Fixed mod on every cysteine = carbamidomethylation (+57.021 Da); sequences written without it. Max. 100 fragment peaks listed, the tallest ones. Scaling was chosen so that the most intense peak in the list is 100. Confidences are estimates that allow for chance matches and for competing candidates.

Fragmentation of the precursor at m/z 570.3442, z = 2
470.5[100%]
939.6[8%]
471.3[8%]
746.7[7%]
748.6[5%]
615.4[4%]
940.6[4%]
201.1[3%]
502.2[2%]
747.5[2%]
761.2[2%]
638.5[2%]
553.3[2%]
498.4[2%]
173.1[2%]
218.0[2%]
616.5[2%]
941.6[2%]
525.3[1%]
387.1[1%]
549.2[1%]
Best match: SIPQVIDVIR [fairly confident, 90%]
Mods: none | Calculated mass: 1138.6710 Da | Precursor error: +2.5 ppm | Cleavages seen: 3 of 9 | Protein match: Carbamoyl phosphate synthase small chain (carA, A0A9X5LTP2) | Residues: 226-235 | Measured neutral mass: 1138.674 Da
Fragment assignments: 173.1 (a2), 201.1 (b2), 470.5 (y8(2+)), 502.2 (y4), 525.3 (b5), 615.4 (y5), 616.5 (y5 iso1), 638.5 (b6), 939.6 (y8), 940.6 (y8 iso1)

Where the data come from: Taxonomy: Cutibacterium granulosum DSM 20700. Digestion protease: trypsin. Instrument and fragmentation method: Orbitrap Fusion Lumos, CID. Fragment tolerance: 0.5 m/z.